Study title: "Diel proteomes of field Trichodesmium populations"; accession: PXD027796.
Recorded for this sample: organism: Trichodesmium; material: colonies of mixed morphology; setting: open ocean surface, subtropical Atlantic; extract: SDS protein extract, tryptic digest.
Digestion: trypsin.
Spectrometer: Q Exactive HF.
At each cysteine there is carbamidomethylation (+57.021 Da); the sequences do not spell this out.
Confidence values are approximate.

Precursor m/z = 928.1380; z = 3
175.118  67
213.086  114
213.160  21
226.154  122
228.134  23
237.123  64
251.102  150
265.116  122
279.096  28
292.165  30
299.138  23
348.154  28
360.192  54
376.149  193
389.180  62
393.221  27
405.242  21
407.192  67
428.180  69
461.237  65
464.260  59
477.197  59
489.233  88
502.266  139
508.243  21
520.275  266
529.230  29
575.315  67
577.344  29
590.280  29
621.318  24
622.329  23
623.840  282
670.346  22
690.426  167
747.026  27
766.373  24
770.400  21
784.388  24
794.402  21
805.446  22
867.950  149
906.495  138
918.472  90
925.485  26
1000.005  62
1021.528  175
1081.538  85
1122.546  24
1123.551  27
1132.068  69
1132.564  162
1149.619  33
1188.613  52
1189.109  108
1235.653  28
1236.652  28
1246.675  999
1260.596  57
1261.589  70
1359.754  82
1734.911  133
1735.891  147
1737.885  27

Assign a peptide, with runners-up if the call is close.
#1 DYKLTYYTPDYIPKDTDLLAAFR (99%)

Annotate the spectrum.
  1246.675 y_11
  623.840 y_11++
  520.275 b_4
  376.149 int PDY
  1021.528 y_9
  690.426 y_6
  1132.564 y_19++ isotope
  251.102 a_2
  867.950 y_15++
  502.266 b_4-H2O
  906.495 y_8
  1734.911 y_15
  265.116 int TY
  226.154 int PK
  213.086 int PD
  1189.109 y_20++ isotope
  918.472 y_16++
  489.233 int PDYI
  1081.538 y_18++
  1359.754 y_12
  428.180 int TYY
  1132.068 y_19++
  575.315 y_10++
  407.192 b_3
  175.118 y_1
  237.123 int TY-CO
  389.180 b_3-H2O
  1000.005 y_17++
  477.197 int YTPD
  464.260 y_4
  1188.613 y_20++
  1149.619 y_10
  292.165 int YK
  529.230 int TYYT
  577.344 y_5
  279.096 b_2
  1123.551 y_19-NH3++
  393.221 y_3
  766.373 b_6-H2O
  621.318 b_5
  784.388 b_6
  805.446 y_7

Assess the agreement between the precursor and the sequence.
theoretical_mz=928.1373; error=+0.7 ppm.

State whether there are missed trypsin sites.
Yes, 2; the enzyme did not cut after K3 and K14.

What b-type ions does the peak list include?
b2, b3, b4, b5 and b6.

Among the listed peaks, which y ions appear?
y1, y3, y4, y5, y6, y7, y8, y9, y10, y11, y12, y15, y16, y17, y18, y19 and y20.